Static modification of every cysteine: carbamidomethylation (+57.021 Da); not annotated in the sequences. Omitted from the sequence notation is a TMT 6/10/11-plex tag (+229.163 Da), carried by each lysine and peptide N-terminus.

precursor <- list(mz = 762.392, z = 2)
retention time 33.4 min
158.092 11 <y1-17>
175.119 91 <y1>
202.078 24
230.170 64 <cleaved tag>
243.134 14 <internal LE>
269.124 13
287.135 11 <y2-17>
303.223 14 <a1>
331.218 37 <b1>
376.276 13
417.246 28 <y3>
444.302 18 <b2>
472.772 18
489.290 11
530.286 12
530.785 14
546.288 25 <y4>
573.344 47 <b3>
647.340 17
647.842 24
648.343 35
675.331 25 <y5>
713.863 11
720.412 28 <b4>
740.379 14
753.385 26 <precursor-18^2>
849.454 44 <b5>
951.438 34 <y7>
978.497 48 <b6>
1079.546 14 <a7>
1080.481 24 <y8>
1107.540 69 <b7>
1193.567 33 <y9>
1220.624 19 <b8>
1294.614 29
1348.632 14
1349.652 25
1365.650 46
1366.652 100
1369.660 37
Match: TLEFEEELER, probability 0.99
Calculated mass: 1522.7718 Da; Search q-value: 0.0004; Cleavage: one end was not made by the enzyme; Stretches of unproven order: none

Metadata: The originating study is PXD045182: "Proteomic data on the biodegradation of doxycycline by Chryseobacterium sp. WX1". The sample was sourced from Chryseobacterium sp. P567. A doxycycline-degrading bacterium, Chryseobacterium sp. WX1, was studied to understand the molecular basis of doxycycline degradation. Cells were grown in triplicate in degradation medium with or without doxycycline (50 mg/L) for 24 h, and proteomes were compared by TMT-labelled quantitative proteomics, with the pooled TMT sample fractionated into 14 runs. Sample details: strain: WX1; material: cells; time: 24 h; medium: doxycycline degradation medium. The proteins had been digested by trypsin. Instrument: Orbitrap Exploris 480, HCD.